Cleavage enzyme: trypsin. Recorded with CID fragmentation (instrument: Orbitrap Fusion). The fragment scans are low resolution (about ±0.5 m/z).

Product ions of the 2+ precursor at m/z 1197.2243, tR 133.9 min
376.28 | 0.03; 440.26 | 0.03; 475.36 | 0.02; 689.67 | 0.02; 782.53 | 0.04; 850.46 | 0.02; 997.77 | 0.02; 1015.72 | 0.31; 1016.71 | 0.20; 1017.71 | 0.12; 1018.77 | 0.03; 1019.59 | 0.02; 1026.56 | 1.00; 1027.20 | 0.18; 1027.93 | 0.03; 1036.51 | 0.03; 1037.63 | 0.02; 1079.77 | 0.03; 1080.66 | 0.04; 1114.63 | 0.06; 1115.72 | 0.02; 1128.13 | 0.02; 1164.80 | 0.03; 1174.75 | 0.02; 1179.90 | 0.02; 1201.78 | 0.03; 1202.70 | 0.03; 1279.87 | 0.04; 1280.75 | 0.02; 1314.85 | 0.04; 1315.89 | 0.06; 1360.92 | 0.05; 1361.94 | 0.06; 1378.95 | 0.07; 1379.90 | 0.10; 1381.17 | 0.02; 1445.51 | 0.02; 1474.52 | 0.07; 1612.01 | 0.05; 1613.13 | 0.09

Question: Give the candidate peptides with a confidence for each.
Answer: {"(tmt)-IPPSSAPTVLSVPAGTTIVK(tmt)": "confident, 99%"}

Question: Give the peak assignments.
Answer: y1 at 376.28, y2 at 475.36, y4 at 689.67, y8 at 1015.72, y9 at 1114.63, y10 at 1201.78, y11 at 1314.85, y14 at 1612.01, y19++ at 1026.56, b2 at 440.26, b6 at 782.53, b9 at 1079.77, b11 at 1279.87, b12 at 1378.95, y8-H2O at 997.77, b10-H2O at 1174.75, b12-H2O at 1360.92, a10 at 1164.80, y8 isotope at 1016.71, y9 isotope at 1115.72, b11 isotope at 1280.75

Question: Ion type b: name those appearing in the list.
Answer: b2, b6, b9, b11 and b12.

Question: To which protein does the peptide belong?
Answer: Host cell factor 1 (HCFC1, P51610), residues 559 to 578.

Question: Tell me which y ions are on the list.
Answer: y1, y2, y4, y8, y9, y10, y11, y14 and y19.

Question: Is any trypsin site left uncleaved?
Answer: There are none.